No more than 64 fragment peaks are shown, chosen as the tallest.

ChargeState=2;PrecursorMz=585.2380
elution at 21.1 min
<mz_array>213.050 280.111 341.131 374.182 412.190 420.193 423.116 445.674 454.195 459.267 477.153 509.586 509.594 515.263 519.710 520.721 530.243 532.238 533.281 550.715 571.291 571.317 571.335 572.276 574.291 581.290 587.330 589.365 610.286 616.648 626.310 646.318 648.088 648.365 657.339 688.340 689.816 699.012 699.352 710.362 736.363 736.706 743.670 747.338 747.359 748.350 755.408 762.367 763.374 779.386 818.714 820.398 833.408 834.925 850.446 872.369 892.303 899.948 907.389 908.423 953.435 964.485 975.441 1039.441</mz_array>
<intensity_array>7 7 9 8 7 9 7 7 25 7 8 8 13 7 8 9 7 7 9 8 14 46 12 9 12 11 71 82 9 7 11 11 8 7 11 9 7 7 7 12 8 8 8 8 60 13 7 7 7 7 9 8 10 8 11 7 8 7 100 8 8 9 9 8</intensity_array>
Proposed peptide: MMC(+57.02)C(+57.02)GAGGAVR, probability 99%
Chemical formula: C43H76N16O14S4
Calculated mass: 1168.4610 Da
Mass error: +0.4 ppm
Bond coverage: 5 of 10
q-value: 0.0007
Organism: Candidatus Lokiarchaeum
Fragment annotation:
mz,ion
374.182,y8^2
423.116,b3
454.195,y9^2
459.267,y5
519.710,y10^2
587.330,y7
747.359,y8
907.389,y9

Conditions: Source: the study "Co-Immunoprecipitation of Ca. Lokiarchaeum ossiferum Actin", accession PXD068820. The specimen is from Candidatus Lokiarchaeum ossiferum. The sample: material: formaldehyde-crosslinked cell lysate; treatment: IgG beads (control); extract: immunoprecipitation, on-bead digest. The digestion used trypsin. The spectra were recorded on timsTOF HT.